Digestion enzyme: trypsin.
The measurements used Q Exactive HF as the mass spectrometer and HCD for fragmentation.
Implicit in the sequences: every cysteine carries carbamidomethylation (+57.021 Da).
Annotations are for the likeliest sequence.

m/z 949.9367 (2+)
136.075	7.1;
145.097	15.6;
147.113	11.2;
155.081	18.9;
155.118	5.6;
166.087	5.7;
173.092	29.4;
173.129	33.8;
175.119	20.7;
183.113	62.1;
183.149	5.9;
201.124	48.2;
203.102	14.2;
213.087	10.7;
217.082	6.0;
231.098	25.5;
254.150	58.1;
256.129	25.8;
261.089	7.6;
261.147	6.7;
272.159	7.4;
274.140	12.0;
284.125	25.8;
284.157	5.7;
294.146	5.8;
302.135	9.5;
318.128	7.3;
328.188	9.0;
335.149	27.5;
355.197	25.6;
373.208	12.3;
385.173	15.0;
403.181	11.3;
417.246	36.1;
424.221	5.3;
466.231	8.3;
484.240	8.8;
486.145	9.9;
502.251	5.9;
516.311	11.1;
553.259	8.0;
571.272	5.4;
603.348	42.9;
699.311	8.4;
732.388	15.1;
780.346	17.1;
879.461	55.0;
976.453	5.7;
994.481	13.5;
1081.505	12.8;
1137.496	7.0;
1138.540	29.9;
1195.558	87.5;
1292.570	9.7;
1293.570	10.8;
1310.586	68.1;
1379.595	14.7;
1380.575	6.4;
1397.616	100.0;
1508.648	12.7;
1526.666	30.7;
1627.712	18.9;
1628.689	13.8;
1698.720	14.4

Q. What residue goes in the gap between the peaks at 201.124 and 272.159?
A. Spacing 71.035 -> alanine (A), residue mass 71.037.

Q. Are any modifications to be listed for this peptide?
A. Yes, the peptide has deamidation on N7.

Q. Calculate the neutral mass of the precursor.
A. First m/z − 1.00728, then × 2: 1897.859 Da.

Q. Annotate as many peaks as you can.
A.
mz,ion
145.10,int(TA-28)
155.08,int(TA-18)
173.09,int(TA)
173.13,a2
183.11,b2-18
201.12,b2
203.10,int(TE-28)
213.09,int(TE-18)
217.08,int(ES)
231.10,int(TE)
254.15,b3-18
256.13,int(TAT-18)
261.15,y2
272.16,b3
274.14,int(TAT)
284.13,int(ATE-18)
302.14,int(ATE)
318.13,int(TES)
355.20,b4-18
373.21,b4
403.18,int(TATE)
417.25,y3
484.24,b5-18
502.25,b5
516.31,y4
571.27,b6-18
603.35,y5
699.31,y13(2+)
732.39,y6
879.46,y7
994.48,y8
1081.51,y9
1138.54,y10
1195.56,y11
1292.57,y12-18
1293.57,y12-17
1310.59,y12
1379.60,y13-18
1380.58,y13-17
1397.62,y13
1508.65,y14-18
1526.67,y14
1627.71,y15
1698.72,y16

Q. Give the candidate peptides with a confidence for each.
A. VTATESN(deam)GGSDFESVRIE
Match probability: 99%

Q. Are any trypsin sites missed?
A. The peptide has 1, after R16.

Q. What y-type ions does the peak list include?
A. y2, y3, y4, y5, y6, y7, y8, y9, y10, y11, y12, y13, y14, y15 and y16.

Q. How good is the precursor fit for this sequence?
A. Theoretical m/z = 949.9343, thus error = +2.5 ppm.

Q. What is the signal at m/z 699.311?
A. The identity of the m/z 699.311 peak is y13(2+): the last 13 residues (SNGGSDFESVRIE), charge 2+.